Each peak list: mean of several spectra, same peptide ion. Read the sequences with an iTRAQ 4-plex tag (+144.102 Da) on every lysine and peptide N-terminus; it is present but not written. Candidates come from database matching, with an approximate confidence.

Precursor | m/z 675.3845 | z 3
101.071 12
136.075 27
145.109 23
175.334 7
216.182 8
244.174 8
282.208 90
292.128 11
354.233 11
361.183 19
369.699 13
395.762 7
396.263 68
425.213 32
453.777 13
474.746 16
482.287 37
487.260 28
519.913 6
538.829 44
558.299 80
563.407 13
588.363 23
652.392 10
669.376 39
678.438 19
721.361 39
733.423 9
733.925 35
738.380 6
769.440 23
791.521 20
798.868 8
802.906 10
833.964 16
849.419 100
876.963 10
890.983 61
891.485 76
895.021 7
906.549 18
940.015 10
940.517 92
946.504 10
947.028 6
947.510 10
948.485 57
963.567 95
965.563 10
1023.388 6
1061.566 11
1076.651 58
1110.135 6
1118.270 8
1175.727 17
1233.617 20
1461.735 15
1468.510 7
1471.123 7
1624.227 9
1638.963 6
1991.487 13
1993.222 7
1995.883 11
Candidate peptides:
  VNEAYQVLGDIDKK [very strong, 99%]
Mods: only the fixed ones | Chemical formula: C82[13C]9H150N21[15N]3O27 | Matched intensity: 76% | Stretches of unproven order: none
Fragment annotation: 101.071 immonium Q, 136.075 immonium Y, 145.109 tag ion, 216.182 a1, 244.174 b1, 282.208 y2^2, 292.128 int. YQ, 396.263 y4^2, 453.777 y5^2, 482.287 y6^2, 487.260 b3, 538.829 y7^2, 558.299 b4, 563.407 y2, 588.363 y8^2, 652.392 y9^2, 669.376 precursor-18^3, 678.438 y3, 721.361 b5, 733.925 y10^2, 769.440 y11^2, 791.521 y4, 833.964 y12^2, 849.419 b6, 890.983 y13^2, 891.485 y13^2+i, 906.549 y5, 948.485 b7, 963.567 y6, 1061.566 b8, 1076.651 y7, 1175.727 y8, 1233.617 b10, 1461.735 b12

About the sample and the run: In terms of species, the sample is from Plasmodium falciparum. Ion dissociation was performed by HCD.